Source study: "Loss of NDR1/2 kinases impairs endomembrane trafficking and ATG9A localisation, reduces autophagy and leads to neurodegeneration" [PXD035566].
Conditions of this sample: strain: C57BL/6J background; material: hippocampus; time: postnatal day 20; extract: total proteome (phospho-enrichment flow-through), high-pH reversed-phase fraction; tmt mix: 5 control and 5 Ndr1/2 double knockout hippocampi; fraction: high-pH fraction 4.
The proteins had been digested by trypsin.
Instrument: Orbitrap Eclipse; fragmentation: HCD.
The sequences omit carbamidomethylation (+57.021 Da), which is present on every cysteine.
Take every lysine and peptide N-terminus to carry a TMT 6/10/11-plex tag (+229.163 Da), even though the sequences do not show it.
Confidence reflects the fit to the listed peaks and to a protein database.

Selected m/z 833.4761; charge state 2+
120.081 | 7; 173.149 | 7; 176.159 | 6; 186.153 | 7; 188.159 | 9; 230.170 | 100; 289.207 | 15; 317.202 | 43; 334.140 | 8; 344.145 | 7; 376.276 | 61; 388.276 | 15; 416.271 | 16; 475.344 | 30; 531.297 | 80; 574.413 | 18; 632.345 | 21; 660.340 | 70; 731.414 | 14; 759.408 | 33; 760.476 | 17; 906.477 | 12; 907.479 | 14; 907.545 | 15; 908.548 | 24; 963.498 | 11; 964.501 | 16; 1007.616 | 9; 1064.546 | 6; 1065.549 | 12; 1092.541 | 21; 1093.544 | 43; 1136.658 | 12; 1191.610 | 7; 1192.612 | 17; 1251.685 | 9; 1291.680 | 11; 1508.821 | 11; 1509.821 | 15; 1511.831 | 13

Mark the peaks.
120.081 -> F immonium, 230.170 -> cleaved tag, 289.207 -> a1, 317.202 -> b1, 334.140 -> internal FGE, 344.145 -> internal VDE, 376.276 -> y1, 388.276 -> a2, 416.271 -> b2, 475.344 -> y2, 531.297 -> b3, 574.413 -> y3, 632.345 -> a4, 660.340 -> b4, 731.414 -> a5, 759.408 -> b5, 760.476 -> y5, 906.477 -> b6, 907.545 -> y6, 963.498 -> b7, 1064.546 -> a8, 1092.541 -> b8, 1191.610 -> b9

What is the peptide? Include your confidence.
1. SVDEVFGEVVK, 0.99

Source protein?
UMP-CMP kinase (Cmpk1, Q9DBP5), residues 180 to 190.